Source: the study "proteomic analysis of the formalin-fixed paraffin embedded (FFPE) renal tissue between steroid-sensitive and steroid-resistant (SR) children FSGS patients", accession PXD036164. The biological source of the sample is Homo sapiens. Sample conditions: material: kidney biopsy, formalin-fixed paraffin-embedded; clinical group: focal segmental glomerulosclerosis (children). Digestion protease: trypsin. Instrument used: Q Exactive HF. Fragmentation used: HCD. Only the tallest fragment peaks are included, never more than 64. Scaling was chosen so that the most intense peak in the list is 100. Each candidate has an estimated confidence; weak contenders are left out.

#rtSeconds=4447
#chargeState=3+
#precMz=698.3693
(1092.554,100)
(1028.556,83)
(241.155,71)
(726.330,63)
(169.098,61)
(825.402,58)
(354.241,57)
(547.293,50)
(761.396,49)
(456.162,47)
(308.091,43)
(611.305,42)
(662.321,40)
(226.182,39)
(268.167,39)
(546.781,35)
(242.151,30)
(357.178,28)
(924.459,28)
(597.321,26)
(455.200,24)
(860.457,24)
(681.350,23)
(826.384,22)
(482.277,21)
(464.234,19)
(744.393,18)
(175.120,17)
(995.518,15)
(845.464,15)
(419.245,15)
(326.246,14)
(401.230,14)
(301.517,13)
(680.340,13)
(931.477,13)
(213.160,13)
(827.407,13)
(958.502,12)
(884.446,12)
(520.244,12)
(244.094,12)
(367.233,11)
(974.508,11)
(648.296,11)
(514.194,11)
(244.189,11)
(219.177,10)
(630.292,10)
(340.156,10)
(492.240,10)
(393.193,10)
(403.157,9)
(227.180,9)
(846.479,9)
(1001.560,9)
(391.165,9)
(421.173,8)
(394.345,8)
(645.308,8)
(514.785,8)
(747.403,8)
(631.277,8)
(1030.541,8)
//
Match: [+27.9949]-VILQDFTGVPAVVDFAAM[+15.9949]R [probable, 85%]
Modified residues: formylation on the N-terminus and oxidation on M18 | Molecular formula: C95H149N23O28S | Theoretical neutral mass: 2092.0663 Da | Mass error: +9.4 ppm | Bonds covered: 12 of 18 | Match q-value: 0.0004 | Measured neutral mass: 2092.086 Da | Order taken from the database: V1-I2, Q4-D5, T7-V9, P10-A11, A17-M18
Fragment assignments:
* 175.120 = y1
* 213.160 = a2
* 241.155 = b2
* 268.167 = int(VPA)
* 326.246 = a3
* 354.241 = b3
* 357.178 = int(LQD)
* 367.233 = int(VPAV)
* 391.165 = int(QDF)
* 393.193 = y3
* 421.173 = int(DFTG)
* 464.234 = y4
* 514.785 = y10-CH4SO²⁺
* 546.781 = y10²⁺
* 597.321 = b5
* 611.305 = y5
* 726.330 = y6
* 744.393 = b6
* 761.396 = y7-CH4SO
* 825.402 = y7
* 884.446 = b8-H2O
* 924.459 = y8
* 974.508 = y18-H2O²⁺
* 1028.556 = y10-CH4SO
* 1092.554 = y10